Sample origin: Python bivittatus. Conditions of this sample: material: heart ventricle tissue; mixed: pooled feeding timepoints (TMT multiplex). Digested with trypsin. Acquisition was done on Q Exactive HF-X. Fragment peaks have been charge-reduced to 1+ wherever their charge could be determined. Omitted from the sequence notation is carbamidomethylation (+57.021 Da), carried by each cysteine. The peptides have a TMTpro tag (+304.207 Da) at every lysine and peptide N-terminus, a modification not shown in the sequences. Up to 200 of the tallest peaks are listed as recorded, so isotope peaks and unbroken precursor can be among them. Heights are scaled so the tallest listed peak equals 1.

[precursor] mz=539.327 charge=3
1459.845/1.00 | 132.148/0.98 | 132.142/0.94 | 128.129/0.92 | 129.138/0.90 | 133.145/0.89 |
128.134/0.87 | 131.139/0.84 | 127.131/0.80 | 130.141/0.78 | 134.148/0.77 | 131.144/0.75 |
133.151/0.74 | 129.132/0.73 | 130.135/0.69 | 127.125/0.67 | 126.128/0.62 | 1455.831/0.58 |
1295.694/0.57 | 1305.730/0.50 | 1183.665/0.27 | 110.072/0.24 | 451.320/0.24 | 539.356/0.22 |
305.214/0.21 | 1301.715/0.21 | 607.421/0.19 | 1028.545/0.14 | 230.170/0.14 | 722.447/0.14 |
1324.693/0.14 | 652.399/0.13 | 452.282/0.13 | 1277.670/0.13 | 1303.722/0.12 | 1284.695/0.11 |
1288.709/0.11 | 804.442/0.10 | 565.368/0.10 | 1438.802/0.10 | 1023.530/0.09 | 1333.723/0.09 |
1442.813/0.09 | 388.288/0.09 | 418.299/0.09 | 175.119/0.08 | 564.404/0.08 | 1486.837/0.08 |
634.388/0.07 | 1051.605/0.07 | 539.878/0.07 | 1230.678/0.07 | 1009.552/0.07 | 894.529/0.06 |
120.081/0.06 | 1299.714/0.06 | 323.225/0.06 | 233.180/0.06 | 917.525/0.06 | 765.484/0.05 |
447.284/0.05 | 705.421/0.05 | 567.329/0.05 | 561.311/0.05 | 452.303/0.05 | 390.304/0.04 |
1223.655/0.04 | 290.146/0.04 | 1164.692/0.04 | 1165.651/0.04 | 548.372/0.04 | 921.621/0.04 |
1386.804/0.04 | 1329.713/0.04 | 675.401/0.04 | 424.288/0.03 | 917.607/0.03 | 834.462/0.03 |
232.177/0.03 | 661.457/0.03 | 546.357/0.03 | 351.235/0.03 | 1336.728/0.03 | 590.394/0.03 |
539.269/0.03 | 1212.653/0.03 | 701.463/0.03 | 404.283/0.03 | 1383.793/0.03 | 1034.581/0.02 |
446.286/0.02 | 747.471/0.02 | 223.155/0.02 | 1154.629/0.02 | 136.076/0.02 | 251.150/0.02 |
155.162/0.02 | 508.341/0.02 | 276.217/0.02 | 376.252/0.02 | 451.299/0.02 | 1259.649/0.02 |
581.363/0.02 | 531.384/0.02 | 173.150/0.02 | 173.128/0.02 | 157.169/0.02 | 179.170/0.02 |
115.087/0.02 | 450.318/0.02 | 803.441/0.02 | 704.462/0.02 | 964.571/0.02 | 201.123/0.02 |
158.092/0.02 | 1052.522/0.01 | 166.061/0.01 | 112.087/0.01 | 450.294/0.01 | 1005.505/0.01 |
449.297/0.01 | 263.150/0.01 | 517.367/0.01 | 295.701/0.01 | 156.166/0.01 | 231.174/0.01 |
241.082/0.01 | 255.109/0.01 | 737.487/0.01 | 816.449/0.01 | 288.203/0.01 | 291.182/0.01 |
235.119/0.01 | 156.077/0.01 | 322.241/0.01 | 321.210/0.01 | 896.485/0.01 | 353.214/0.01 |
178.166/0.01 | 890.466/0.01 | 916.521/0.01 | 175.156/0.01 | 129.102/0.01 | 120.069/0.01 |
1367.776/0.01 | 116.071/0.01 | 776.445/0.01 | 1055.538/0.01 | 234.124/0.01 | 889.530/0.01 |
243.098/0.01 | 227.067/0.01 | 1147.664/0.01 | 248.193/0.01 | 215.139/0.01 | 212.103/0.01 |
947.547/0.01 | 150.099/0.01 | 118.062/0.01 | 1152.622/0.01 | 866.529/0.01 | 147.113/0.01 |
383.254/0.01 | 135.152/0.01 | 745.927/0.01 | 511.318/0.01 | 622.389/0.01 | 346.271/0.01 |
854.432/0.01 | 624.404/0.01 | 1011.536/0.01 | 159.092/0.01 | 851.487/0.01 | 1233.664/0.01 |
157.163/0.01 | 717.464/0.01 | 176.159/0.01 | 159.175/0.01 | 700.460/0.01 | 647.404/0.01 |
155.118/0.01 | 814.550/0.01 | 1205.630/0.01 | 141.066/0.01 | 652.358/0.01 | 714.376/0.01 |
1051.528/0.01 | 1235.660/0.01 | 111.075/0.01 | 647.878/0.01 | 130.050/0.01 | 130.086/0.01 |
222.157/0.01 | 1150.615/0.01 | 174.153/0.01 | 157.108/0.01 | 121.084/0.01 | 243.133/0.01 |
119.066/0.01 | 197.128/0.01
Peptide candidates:
1) FLSLEDRK: 0.99
Modified residues: only the fixed ones | Molecular formula: C61[13C]14H124N14[15N]4O20 | Calculated monoisotopic mass: 1614.9590 Da | Intensity explained: 66% | Bond coverage: 7 of 7 | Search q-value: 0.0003 | Protein match: Proteasome activator complex subunit 4-like (LOC103057627, A0A9F2WK80) | Organism: Python bivittatus | Order not fixed by the main ion series: none
Matched peaks: 112.087 [imm(R-NH3)] | 120.081 [imm(F)] | 121.084 [imm(F) isotope] | 126.128 [reporter] | 127.125 [reporter] | 127.131 [reporter] | 128.129 [reporter] | 128.134 [reporter] | 129.132 [reporter] | 129.138 [reporter] | 130.135 [reporter] | 130.141 [reporter] | 131.139 [reporter] | 131.144 [reporter] | 132.142 [reporter] | 132.148 [reporter] | 133.145 [reporter] | 133.151 [reporter] | 134.148 [reporter] | 135.152 [reporter] | 295.701 [y2-NH3++] | 305.214 [cleaved tag] | 353.214 [y3-NH3++] | 424.288 [a1] | 451.320 [y1] | 452.282 [b1] | 565.368 [b2] | 590.394 [y2-NH3] | 607.421 [y2] | 624.404 [a3] | 634.388 [b3-H2O] | 652.399 [b3] | 705.421 [y3-NH3] | 722.447 [y3] | 737.487 [a4] | 747.471 [b4-H2O] | 765.484 [b4] | 834.462 [y4-NH3] | 851.487 [y4] | 866.529 [a5] | 894.529 [b5] | 947.547 [y5-NH3] | 964.571 [y5] | 1009.552 [b6] | 1034.581 [y6-NH3] | 1051.605 [y6] | 1164.692 [y7] | 1165.651 [b7]